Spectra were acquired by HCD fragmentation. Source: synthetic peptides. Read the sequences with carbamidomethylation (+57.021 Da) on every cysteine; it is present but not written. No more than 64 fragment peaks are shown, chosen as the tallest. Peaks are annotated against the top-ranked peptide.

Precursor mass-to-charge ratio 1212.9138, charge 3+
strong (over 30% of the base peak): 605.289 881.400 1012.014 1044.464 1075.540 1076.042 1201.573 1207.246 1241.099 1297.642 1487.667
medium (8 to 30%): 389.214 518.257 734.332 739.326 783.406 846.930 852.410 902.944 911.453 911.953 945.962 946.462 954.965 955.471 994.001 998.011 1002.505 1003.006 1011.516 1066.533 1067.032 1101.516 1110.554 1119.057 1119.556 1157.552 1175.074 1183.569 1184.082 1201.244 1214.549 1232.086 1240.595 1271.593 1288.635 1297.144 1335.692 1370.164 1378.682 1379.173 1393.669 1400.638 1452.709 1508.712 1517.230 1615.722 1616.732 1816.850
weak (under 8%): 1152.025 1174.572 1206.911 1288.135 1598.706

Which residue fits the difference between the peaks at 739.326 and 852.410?
Peak-to-peak difference 113.084; matches leucine or isoleucine (L/I), residue mass 113.084.

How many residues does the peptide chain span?
Residues: 30.

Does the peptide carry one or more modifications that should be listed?
Modifications to report: none.

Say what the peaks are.
389.214 (y3) | 518.257 (y4) | 605.289 (y5) | 734.332 (y6) | 881.400 (y7) | 1044.464 (y8) | 1157.552 (y9) | 1271.593 (y10) | 1400.638 (y11) | 1487.667 (y12) | 1615.722 (y13) | 739.326 (b6) | 852.410 (b7) | 1335.692 (b11) | 846.930 (b14++) | 911.453 (b15++) | 954.965 (b16++) | 1011.516 (b17++) | 1075.540 (b18++) | 1119.057 (b19++) | 1183.569 (b20++) | 1240.595 (b21++) | 1297.144 (b22++) | 1378.682 (b23++) | 1598.706 (y13-NH3) | 902.944 (b15-NH3++) | 945.962 (b16-H2O++) | 946.462 (b16-NH3++) | 1002.505 (b17-H2O++) | 1003.006 (b17-NH3++) | 1066.533 (b18-H2O++) | 1067.032 (b18-NH3++) | 1174.572 (b20-H2O++) | 1175.074 (b20-NH3++) | 1232.086 (b21-NH3++) | 1288.135 (b22-H2O++) | 1288.635 (b22-NH3++) | 1370.164 (b23-NH3++) | 1206.911 (precursor-H2O+++) | 1207.246 (precursor-NH3+++) | 911.953 (b15++ iso1) | 1012.014 (b17++ iso1) | 1076.042 (b18++ iso1) | 1119.556 (b19++ iso1) | 1297.642 (b22++ iso1) | 1379.173 (b23++ iso1) | 1616.732 (y13 iso1)

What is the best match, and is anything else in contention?
EELTEHIKNLQTQQESLQSENIYFESENQK
Conf.: secure, 99%

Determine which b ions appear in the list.
b6, b7, b11, b14, b15, b16, b17, b18, b19, b20, b21, b22 and b23.

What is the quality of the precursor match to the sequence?
Using the theoretical m/z of 1212.9149, one obtains an error of -0.9 ppm.